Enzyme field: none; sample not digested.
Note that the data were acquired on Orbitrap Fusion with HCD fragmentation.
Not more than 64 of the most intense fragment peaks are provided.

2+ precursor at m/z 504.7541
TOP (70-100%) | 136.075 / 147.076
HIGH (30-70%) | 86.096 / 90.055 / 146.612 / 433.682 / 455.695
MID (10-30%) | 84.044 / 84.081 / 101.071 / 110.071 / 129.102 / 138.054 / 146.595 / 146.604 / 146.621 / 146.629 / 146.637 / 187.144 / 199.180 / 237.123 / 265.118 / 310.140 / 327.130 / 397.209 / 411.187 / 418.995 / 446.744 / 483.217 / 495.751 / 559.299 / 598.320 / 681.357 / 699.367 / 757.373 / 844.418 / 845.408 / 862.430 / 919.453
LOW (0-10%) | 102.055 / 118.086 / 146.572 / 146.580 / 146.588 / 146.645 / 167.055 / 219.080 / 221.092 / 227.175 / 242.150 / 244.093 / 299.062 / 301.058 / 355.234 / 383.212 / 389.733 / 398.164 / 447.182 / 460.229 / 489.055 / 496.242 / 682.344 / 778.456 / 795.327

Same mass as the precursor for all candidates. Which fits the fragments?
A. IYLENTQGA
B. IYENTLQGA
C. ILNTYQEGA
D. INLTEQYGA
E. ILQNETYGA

ILQNETYGA, labeled E.

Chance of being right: 99%
Peak labels:
y_1 +A	90.055
y_2 +G	147.076
y_3 +Y	310.140
y_4 +T	411.187
b_2 +IL	227.175
b_3 +Q	355.234
b_5 +NE	598.320
b_6 +T	699.367
b_7 +Y	862.430
b_8 +G	919.453
b_6-H2O	681.357
b_6-NH3	682.344
b_7-H2O	844.418
b_7-NH3	845.408
a_2	199.180
precursor-H2O 2+	495.751
precursor-NH3 2+	496.242
int YG	221.092
int TY-CO	237.123
int LQ	242.150
int NE	244.093
int TY	265.118
imm E-H2O	84.044
imm L/I	86.096
imm Q	101.071
imm E	102.055
imm Y	136.075